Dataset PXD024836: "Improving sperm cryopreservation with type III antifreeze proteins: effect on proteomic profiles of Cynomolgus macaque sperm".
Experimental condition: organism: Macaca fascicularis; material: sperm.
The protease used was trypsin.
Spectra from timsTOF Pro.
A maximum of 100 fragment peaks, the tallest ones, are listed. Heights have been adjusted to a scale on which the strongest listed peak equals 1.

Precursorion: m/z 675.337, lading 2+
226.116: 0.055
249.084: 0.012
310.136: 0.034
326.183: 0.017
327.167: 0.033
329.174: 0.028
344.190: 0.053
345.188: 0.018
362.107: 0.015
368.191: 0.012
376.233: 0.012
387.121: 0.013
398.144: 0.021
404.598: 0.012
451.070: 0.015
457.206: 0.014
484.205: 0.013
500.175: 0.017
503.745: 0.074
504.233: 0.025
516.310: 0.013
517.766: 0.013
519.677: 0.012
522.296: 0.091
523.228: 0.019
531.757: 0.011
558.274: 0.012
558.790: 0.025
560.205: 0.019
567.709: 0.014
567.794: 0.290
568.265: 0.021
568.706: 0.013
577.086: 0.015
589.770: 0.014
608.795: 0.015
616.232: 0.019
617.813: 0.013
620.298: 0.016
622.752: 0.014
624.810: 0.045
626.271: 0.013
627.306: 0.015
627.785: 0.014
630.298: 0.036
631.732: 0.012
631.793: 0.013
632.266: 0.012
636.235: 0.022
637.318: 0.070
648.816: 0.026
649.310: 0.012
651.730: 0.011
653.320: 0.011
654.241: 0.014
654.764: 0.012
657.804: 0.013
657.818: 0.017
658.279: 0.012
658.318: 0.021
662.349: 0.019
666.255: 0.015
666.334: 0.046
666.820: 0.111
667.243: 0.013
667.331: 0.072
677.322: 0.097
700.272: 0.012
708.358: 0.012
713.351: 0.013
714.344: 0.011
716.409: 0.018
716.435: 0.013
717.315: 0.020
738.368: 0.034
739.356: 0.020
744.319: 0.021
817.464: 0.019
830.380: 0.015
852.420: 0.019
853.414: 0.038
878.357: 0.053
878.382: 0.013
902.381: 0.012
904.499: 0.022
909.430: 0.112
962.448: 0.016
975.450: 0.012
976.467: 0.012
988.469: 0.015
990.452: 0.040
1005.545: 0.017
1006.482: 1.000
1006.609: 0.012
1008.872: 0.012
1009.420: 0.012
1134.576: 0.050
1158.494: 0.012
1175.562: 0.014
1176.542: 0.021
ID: TNKPGNTDFSIR [0.99]
Modifications: none
Monoisotopic mass: 1348.6735 Da
Share of listed intensity explained: 59%
Bonds covered: 10 of 11
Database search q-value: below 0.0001
Observed mass: 1348.659 Da
Peptide ends: one end was not made by the enzyme
Annotated peaks:
326.183,b3-H2O
327.167,b3-NH3
344.190,b3
503.745,y9++
522.296,y4
523.228,b10-NH3++
558.790,y10-H2O++
567.794,y10++
620.298,y5-NH3
624.810,y11++
637.318,y5
666.334,parent-H2O++
666.820,parent-NH3++
713.351,b7
738.368,y6
852.420,y7
909.430,y8
975.450,b9
988.469,y9-H2O
1006.482,y9
1134.576,y10
1175.562,b11